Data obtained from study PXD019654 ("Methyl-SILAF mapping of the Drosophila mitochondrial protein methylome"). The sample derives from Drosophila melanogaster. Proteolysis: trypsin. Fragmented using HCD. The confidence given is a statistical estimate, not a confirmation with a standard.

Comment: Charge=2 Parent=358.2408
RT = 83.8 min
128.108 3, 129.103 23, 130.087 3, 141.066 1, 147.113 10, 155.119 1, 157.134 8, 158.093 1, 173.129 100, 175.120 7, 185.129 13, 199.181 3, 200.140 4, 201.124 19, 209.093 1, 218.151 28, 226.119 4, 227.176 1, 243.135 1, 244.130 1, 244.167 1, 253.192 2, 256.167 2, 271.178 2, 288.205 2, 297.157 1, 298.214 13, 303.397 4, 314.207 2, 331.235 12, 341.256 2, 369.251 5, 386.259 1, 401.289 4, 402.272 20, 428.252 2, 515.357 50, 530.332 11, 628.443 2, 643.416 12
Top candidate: SLLAIAK (prob. 0.99)
Calculated mass: 714.4640 Da
Share of listed intensity explained: 77%
Backbone bonds with an ion: 6 of 6
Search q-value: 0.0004
Measured neutral mass: 714.467 Da
What each peak is: 147.113 y1, 218.151 y2, 331.235 y3, 402.272 y4, 515.357 y5, 628.443 y6, 201.124 b2, 314.207 b3, 129.103 y1-H2O, 130.087 y1-NH3, 200.140 y2-H2O, 173.129 a2, 199.181 internal LL-CO, 227.176 internal LL, 256.167 internal AIA, 298.214 internal LLA, 369.251 internal LAIA
Probably mixed in: LADKLEIIR [z=3] - 175.120 y1, 185.129 b2, 288.205 y2, 401.289 y3, 428.252 b4, 530.332 y4, 643.416 y5